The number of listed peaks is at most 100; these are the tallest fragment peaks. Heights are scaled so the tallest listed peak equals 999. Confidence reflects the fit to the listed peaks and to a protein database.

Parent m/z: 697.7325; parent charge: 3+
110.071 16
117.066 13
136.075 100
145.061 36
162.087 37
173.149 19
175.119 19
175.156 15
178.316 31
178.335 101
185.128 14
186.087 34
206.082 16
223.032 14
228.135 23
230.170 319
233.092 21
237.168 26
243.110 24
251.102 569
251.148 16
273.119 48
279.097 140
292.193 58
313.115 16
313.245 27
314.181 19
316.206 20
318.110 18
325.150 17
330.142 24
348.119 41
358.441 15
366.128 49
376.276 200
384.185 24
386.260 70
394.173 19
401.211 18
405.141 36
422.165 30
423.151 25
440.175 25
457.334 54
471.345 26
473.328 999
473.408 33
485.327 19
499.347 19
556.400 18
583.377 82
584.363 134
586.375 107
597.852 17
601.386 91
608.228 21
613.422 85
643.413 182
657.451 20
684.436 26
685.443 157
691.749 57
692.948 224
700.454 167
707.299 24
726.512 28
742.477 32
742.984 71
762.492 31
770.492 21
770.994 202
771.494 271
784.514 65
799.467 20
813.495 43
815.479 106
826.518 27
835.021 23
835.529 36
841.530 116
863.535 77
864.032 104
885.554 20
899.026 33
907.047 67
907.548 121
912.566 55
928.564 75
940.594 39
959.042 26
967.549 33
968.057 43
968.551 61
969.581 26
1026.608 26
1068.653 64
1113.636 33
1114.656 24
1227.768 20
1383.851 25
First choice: DYSGQGVVK[TMT6plex]LDVQPK[TMT6plex] (secure, 99%)
Modifications: a TMT 6/10/11-plex tag on K9 and a TMT 6/10/11-plex tag on K15; Calculated monoisotopic mass: 2090.1777 Da; Precursor error: -1.0 ppm; Share of listed intensity explained: 75%; Backbone bonds with an ion: 13 of 14; From protein: WD repeat-containing protein 1 (WDR1, O75083); Location: 397-411; Protein's organism: Homo sapiens; Order not shown by the fragments: D1-Y2
Identified fragments:
y1	376.276
y2	473.328
y2++	237.168
y3	601.386
y4	700.454
y5	815.479
y6	928.564
y7++	643.413
y8++	692.948
y9++	742.477
y10++	770.994
y11++	835.021
y12++	863.535
y13++	907.047
b2	279.097
b3	366.128
b4	423.151
b6	608.228
b7	707.299
y3-H2O	583.377
y3-NH3	584.363
y8-NH3++	684.436
y11-NH3++	826.518
b3-H2O	348.119
b4-H2O	405.141
a2	251.102
internal-SG-CO	117.066
internal-SG	145.061
internal-GQ	186.087
internal-VQ	228.135
internal-GQG	243.110
internal-SGQ	273.119
internal-SGQG	330.142
internal-VK[TMT6plex]	457.334
internal-K[TMT6plex]L	471.345
internal-VVK[TMT6plex]	556.400
internal-K[TMT6plex]LD	586.375
internal-GVVK[TMT6plex]	613.422
internal-VK[TMT6plex]LD	685.443
imm Y	136.075
tag ion	230.170
y10++ M+1	771.494
y11++ M+1	835.529
y12++ M+1	864.032
y13++ M+1	907.548

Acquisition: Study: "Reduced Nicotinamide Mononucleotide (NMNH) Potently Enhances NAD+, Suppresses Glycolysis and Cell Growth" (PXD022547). Derived from Homo sapiens. Sample details: material: cultured cells. Peptides were generated by digestion with trypsin. Mass spectrometer Orbitrap Fusion Lumos, fragmentation HCD.